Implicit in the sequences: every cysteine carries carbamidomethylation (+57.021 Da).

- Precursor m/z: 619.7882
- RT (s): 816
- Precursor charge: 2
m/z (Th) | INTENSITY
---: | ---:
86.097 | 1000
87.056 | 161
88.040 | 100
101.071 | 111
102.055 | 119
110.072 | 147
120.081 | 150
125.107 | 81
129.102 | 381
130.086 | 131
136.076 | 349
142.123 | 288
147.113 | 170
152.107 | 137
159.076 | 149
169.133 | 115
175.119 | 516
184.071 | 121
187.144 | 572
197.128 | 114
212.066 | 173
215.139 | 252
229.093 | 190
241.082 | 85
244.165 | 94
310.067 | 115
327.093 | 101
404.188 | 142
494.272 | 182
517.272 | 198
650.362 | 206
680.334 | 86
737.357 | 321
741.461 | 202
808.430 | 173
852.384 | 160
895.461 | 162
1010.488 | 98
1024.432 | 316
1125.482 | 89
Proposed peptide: LTGDDGYINDR 0.99
Modified residues: none
Formula: C51H79N15O21
Calculated monoisotopic mass: 1237.5575 Da
Intensity explained: 56%
Bonds covered: 8 of 10
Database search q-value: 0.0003
Assignments: 175.119 = y1, 404.188 = y3, 517.272 = y4, 680.334 = y5, 737.357 = y6, 852.384 = y7, 1024.432 = y9, 1125.482 = y10, 215.139 = b2, 197.128 = b2-H2O, 187.144 = a2, 244.165 = a3, 159.076 = internal TG, 86.097 = imm. L/I, 87.056 = imm. N, 88.040 = imm. D, 136.076 = imm. Y

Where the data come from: Digestion of the proteins employed trypsin. Setup: Q Exactive, HCD.